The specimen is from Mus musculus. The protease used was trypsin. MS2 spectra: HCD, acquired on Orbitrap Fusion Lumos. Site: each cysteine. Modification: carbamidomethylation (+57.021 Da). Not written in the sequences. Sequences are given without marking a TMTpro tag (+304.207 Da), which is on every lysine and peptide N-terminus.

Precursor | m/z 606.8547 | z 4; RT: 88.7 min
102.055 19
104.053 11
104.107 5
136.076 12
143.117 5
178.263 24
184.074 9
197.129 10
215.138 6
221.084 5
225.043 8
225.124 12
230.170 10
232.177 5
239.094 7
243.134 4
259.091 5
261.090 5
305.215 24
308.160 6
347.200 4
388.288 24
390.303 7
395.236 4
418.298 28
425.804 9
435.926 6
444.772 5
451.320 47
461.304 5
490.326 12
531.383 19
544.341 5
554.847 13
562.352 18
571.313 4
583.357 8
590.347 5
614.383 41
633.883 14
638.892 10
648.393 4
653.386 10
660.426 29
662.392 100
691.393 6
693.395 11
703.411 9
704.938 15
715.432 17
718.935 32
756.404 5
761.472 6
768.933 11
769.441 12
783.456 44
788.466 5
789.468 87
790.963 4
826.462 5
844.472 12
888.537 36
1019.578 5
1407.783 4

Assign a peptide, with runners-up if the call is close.
ILEEVMEKETYK
Assignment confidence: 99%

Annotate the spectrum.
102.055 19 imm. E
104.053 11 imm. M
104.107 5 n/a
136.076 12 imm. Y
143.117 5 n/a
178.263 24 n/a
184.074 9 n/a
197.129 10 n/a
215.138 6 internal-LE-CO
221.084 5 n/a
225.043 8 n/a
225.124 12 internal-LE-H2O
230.170 10 n/a
232.177 5 n/a
239.094 7 n/a
243.134 4 internal-LE
259.091 5 internal-EE
261.090 5 internal-ME
305.215 24 whole tag
308.160 6 n/a
347.200 4 n/a
388.288 24 n/a
390.303 7 a1
395.236 4 n/a
418.298 28 b1
425.804 9 n/a
435.926 6 n/a
444.772 5 n/a
451.320 47 y1
461.304 5 n/a
490.326 12 n/a
531.383 19 b2
544.341 5 internal-EK-H2O
554.847 13 n/a
562.352 18 internal-EK
571.313 4 n/a
583.357 8 n/a
590.347 5 n/a
614.383 41 y2
633.883 14 n/a
638.892 10 y5++
648.393 4 n/a
653.386 10 n/a
660.426 29 b3
662.392 100 n/a
691.393 6 internal-EKE
693.395 11 internal-MEK
703.411 9 y6++
704.938 15 n/a
715.432 17 y3
718.935 32 n/a
756.404 5 n/a
761.472 6 a4
768.933 11 y7++
769.441 12 y7++ isotope
783.456 44 n/a
788.466 5 n/a
789.468 87 b4
790.963 4 b8++
826.462 5 y4-H2O
844.472 12 y4
888.537 36 b5
1019.578 5 b6
1407.783 4 n/a